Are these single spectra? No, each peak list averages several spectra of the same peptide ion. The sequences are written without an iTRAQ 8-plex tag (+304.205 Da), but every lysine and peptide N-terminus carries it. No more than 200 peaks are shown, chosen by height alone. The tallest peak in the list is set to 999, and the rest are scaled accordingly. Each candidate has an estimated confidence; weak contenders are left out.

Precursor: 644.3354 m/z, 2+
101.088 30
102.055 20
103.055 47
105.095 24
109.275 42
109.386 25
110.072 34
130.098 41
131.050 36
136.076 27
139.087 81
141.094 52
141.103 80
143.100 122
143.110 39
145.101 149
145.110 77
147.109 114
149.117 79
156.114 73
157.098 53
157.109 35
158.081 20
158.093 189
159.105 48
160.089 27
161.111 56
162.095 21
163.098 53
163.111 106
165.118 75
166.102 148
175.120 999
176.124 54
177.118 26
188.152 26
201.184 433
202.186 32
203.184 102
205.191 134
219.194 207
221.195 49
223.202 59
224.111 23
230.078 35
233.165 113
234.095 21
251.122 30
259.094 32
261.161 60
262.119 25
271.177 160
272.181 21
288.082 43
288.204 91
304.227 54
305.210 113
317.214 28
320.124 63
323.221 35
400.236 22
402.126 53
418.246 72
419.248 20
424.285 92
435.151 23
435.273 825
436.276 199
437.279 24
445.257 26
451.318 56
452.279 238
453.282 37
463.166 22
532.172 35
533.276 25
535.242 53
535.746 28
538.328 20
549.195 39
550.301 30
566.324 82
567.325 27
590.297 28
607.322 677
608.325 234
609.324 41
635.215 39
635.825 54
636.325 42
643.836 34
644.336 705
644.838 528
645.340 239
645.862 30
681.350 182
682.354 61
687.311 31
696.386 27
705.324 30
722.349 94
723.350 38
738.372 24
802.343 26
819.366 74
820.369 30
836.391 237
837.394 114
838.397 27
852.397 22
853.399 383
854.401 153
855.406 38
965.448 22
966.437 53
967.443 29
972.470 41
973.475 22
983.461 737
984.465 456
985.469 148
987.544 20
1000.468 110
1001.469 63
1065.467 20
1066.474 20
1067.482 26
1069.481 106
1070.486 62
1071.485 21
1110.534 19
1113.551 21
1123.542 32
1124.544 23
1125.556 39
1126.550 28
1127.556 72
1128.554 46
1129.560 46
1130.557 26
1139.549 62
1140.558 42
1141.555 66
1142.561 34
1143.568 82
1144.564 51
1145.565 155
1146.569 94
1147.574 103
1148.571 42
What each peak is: 175.12 is y1 | 435.27 is y3 | 644.34 is precursor^2 | 607.32 is y5 | 644.84 is precursor^2 isotope | 853.40 is b5 | 645.34 is precursor^2 2nd isotope | 452.28 is b1 | 836.39 is y7 | 608.33 is y5 isotope | 436.28 is y3 isotope | 158.09 is y1-17 | 681.35 is b3 | 271.18 is y2-17 | 854.40 is b5 isotope | 837.39 is y7 isotope | 305.21 is tag ion | 233.17 is int(FL-28) | 1000.47 is b6 | 722.35 is y6 | 424.29 is a1 | 288.20 is y2 | 566.32 is b2 | 819.37 is y7-17 | 418.25 is y3-17 | 320.12 is int(GDF) | 1001.47 is b6 isotope | 682.35 is b3 isotope | 261.16 is int(FL) | 635.83 is precursor-17^2 | 176.12 is y1 isotope | 402.13 is int(NDGD) | 288.08 is int(DGD) | 636.33 is precursor-17^2 isotope | 609.32 is y5 2nd isotope | 972.47 is a6 | 855.41 is b5 2nd isotope | 723.35 is y6 isotope | 453.28 is b1 isotope | 157.11 is y1-18 | 230.08 is int(ND) | 705.32 is y6-17 | 820.37 is y7-17 isotope | 550.30 is y4 | 590.30 is y5-17 | 567.33 is b2 isotope | 838.40 is y7 2nd isotope | 533.28 is y4-17 | 738.37 is b4 | 437.28 is y3 2nd isotope | 435.15 is int(DGDF) | 973.48 is a6 isotope | 272.18 is y2-17 isotope | 1113.55 is b7 | 538.33 is a2 | 419.25 is y3-17 isotope
Putative peptide: FNDGDFLR
Posterior probability: 99%
Other contenders: none close
Chemical formula: C51[13C]7H86N15[15N]O17
Calculated monoisotopic mass: 1286.6562 Da
Share of listed intensity explained: 56%
Backbone bonds with an ion: 7 of 7
Source protein: Maltodextrin phosphorylase (malP, P00490)
Organism: Escherichia coli
Stretches of unproven order: none

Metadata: Taxon: Escherichia coli. Fragmentation was done with HCD.